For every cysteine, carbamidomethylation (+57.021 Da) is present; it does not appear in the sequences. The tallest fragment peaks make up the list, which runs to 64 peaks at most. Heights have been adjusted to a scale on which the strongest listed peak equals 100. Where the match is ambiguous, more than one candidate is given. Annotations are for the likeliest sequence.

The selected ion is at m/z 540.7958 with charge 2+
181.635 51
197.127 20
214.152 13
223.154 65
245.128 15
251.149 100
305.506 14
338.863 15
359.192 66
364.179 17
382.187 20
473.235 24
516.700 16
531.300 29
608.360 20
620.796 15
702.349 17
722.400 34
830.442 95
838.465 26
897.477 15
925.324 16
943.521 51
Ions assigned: y3 359.192, y4 473.235, y7 830.442, y8 943.521, b2 251.149, b3 382.187, b5 608.360, b6 722.400, b3-H2O 364.179, a2 223.154
Candidate: HLMLINPDK
ID confidence: 0.99
Molecular formula: C48H81N13O13S
Calculated mass: 1079.5798 Da
Intensity explained: 65%
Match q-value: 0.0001
Protein: Uncharacterized protein YJL132W (YJL132W, P47014)
Position in protein: 698-706
Stretches of unproven order: P7-K9

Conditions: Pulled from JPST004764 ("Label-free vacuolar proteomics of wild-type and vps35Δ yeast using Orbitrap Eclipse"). The origin of the sample is Saccharomyces cerevisiae. Vacuole isolation from stationary-phase cells; digestion with the Preomics iST kit; label-free DDA on an Orbitrap Eclipse with FAIMS (-45/-65 V); Proteome Discoverer search against UniProt yeast, 1% FDR. Proteins were proteolysed with trypsin. Run on Orbitrap Eclipse, fragmented with HCD.